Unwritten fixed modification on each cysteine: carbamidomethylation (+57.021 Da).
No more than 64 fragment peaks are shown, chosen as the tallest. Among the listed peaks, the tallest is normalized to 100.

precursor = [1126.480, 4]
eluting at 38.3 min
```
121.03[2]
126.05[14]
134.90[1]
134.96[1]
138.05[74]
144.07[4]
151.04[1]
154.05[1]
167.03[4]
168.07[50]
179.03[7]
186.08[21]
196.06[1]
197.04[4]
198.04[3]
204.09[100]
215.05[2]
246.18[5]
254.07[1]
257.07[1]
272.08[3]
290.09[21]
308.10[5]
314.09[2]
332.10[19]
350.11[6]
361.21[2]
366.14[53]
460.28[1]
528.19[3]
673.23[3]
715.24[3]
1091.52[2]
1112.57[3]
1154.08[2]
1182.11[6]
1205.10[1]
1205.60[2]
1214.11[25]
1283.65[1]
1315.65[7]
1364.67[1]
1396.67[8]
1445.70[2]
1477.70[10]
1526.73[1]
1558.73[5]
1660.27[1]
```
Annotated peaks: no ion series assigned
Suggested sequence: not identified
Precursor neutral mass: 4501.891 Da

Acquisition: Source species: Mus musculus. The sample: material: blood plasma. Peptides were generated by digestion with trypsin. Fragmentation technique: HCD.